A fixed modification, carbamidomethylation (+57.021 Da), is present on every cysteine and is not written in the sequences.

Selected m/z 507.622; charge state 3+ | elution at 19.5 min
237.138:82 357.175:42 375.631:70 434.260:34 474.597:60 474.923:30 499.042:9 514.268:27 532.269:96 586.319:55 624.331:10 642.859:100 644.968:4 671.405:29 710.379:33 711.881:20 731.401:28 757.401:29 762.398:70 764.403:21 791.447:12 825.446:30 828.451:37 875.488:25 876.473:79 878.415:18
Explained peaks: {"b2": 237.138, "y14³⁺": 474.597, "y6-H2O": 514.268, "y6": 532.269, "y12²⁺": 586.319, "y13²⁺": 642.859, "y8": 731.401, "y9": 828.451}
Candidate: VHLTLEPAKGGAAEK (good)
Mods: none | Theoretical neutral mass: 1519.8358 Da | Intensity explained: 46% | Backbone bonds with an ion: 6 of 14 | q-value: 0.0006 | Species: Chlamydomonas reinhardtii | Measured neutral mass: 1519.844 Da | Residues whose order the peaks leave open: T4-E6, A8-K9, G10-K15

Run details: Cleaved with trypsin. Which instrument? Q Exactive.